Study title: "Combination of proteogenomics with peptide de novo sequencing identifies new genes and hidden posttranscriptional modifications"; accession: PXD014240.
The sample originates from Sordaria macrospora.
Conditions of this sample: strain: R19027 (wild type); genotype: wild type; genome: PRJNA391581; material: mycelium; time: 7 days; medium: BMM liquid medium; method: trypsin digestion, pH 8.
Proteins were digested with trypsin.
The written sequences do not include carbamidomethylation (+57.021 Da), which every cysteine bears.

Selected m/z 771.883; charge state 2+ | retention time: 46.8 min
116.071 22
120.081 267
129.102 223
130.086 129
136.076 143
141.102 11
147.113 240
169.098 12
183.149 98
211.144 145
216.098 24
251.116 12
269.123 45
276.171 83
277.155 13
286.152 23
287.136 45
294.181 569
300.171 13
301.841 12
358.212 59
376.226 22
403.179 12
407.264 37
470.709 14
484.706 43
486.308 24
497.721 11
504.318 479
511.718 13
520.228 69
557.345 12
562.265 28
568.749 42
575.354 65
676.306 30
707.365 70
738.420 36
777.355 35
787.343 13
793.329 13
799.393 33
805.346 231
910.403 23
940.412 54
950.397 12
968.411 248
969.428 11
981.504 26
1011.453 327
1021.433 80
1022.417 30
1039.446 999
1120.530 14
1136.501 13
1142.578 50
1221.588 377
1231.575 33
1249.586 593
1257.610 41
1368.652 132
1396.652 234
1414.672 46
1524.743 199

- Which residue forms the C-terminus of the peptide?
  K = lysine.

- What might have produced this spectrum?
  {"ERFENEYAPLFK": "99%"}

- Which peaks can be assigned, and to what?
  1039.446 b8; 1249.586 b10; 294.181 y2; 504.318 y4; 1221.588 a10; 1011.453 a8; 120.081 F immonium; 968.411 b7; 147.113 y1; 1396.652 b11; 805.346 b6; 129.102 y1-H2O; 211.144 internal-PL; 136.076 Y immonium; 1368.652 a11; 130.086 y1-NH3; 183.149 internal-PL-CO; 276.171 y2-H2O; 1021.433 b8-H2O; 707.365 y11++; 520.228 b8++; 575.354 y5; 358.212 internal-PLF; 940.412 a7; 269.123 b2-NH3; 484.706 b7++; 568.749 b9++; 1257.610 y10; 407.264 y3; 738.420 y6; 777.355 a6; 1231.575 b10-H2O; 676.306 b5; 1022.417 b8-NH3; 562.265 b4; 981.504 y8; 486.308 y4-H2O; 286.152 b2; 511.718 b8-NH3++; 1136.501 b9; 787.343 b6-H2O; 277.155 y2-NH3; 950.397 b7-H2O; 169.098 internal-AP; 403.179 b6++; 141.102 internal-AP-CO